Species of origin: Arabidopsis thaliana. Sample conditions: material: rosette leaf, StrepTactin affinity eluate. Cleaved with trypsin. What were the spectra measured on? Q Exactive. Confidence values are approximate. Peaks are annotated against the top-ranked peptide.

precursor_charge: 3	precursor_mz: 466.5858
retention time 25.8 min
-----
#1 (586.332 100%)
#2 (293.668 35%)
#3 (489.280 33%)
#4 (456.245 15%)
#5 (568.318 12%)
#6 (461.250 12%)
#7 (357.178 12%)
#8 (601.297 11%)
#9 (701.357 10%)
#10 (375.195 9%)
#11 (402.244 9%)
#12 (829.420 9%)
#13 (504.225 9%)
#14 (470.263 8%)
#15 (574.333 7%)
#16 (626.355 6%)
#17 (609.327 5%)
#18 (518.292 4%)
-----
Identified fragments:
mz,ion
293.668,y5^2
357.178,int LEN
402.244,y3
456.245,b4
470.263,int LENL
489.280,y4
568.318,y5-H2O
586.332,y5
609.327,b6-NH3
626.355,b6
701.357,y6
829.420,y8
Peptide matches: {"VLENLGADPSNIR": "99%"}
Formula: C59H100N18O21; Error: +3.2 ppm; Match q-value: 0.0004